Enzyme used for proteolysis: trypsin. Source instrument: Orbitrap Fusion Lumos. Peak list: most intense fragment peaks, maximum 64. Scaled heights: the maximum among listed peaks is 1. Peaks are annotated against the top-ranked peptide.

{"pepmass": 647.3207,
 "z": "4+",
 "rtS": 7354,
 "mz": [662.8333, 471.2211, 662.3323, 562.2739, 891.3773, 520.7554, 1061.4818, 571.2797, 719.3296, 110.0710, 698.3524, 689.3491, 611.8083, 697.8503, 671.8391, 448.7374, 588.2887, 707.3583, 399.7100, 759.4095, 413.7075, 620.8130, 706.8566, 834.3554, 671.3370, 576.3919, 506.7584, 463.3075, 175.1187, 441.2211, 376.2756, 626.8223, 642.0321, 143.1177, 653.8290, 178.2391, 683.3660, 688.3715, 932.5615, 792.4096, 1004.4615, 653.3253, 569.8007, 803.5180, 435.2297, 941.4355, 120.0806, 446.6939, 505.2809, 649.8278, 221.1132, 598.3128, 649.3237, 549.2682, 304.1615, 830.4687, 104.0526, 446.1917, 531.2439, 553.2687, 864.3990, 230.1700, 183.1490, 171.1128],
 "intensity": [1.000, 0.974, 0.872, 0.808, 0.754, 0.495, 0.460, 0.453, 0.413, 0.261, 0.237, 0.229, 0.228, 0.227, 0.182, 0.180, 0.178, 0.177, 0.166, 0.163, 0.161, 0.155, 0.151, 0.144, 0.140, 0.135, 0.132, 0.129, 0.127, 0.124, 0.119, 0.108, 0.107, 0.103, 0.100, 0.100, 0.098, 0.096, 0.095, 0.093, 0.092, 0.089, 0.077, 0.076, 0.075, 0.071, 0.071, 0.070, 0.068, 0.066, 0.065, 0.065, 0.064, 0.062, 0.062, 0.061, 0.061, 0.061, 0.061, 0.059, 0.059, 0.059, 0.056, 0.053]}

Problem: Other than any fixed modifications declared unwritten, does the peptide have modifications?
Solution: Yes. On the peptide: a TMT 6/10/11-plex tag on the N-terminus, carbamidomethylation on C3 and deamidation on N4.

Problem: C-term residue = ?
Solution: The residue is arginine (R).

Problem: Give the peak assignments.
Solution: 104.0526 immonium M; 110.0710 immonium H; 120.0806 immonium F; 143.1177 internal IG-CO; 171.1128 internal IG; 175.1187 y1; 221.1132 y3 2+; 230.1700 intact tag; 304.1615 y2; 413.7075 b5 2+; 441.2211 y3; 446.1917 y7 2+; 471.2211 b6 2+; 520.7554 b7 2+; 531.2439 y9 2+; 562.2739 b8-H2O 2+; 571.2797 b8 2+; 588.2887 y4; 611.8083 b9-H2O 2+; 620.8130 b9 2+; 662.3323 b10-H2O 2+; 662.8333 b10-H2O 2+ iso1; 671.3370 b10 2+; 671.8391 b10 2+ iso1; 689.3491 b4; 697.8503 b11-H2O 2+; 698.3524 b11-H2O 2+ iso1; 706.8566 b11 2+; 707.3583 b11 2+ iso1; 719.3296 y5; 834.3554 y6; 891.3773 y7; 941.4355 b6; 1004.4615 y8; 1061.4818 y9

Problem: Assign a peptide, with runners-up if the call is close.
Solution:
1) (+229.16)-ALC(+57.02)N(+0.98)HDVTVTAIGIGDMFHER (prob. 95%)

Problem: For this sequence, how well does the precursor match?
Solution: The error is -1.3 ppm, given a calculated m/z of 647.3215.